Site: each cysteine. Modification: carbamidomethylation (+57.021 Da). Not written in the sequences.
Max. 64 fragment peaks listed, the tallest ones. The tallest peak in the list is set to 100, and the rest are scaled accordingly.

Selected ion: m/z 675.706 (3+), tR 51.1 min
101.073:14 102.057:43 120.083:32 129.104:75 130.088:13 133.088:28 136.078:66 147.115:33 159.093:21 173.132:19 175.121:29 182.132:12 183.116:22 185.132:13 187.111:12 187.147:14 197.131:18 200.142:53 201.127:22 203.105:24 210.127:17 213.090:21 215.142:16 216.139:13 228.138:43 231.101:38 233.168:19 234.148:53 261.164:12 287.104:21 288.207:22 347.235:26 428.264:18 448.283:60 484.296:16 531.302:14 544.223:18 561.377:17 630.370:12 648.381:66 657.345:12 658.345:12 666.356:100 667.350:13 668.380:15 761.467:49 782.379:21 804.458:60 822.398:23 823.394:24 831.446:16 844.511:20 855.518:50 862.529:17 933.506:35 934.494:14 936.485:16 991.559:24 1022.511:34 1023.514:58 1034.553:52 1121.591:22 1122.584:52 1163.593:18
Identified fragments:
- 147.115: y1 +K
- 234.148: y2 +S
- 347.235: y3 +L
- 448.283: y4 +T
- 804.458: y7 +ENI
- 933.506: y8 +E
- 1034.553: y9 +T
- 1163.593: y10 +E
- 648.381: b6
- 761.467: b7 +L
- 991.559: b9 +TE
- 129.104: y1-H2O
- 130.088: y1-NH3
- 216.139: y2-H2O
- 531.302: b5-H2O
- 630.370: b6-H2O
- 844.511: b8-H2O
- 102.057: Imm-E
- 136.078: Imm-Y
Likeliest peptide: KLGYSVLTETEENITLSK
Probability correct: 99%
Modified residues: none
Theoretical neutral mass: 2024.0678 Da
Intensity explained: 40%
Bonds covered: 10 of 17
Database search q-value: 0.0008
From protein: N-acetyltransferase (BTBSAS_280016, A0A1D2K1M5)
Location: 138-155
Observed mass: 2024.096 Da

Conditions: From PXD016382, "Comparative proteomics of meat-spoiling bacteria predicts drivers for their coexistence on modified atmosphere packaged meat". Sample details: material: bacterial cells; medium: meat simulation medium; time: exponential growth phase. Digest: trypsin. The instrument was Q Exactive HF-X, and the fragmentation method was HCD.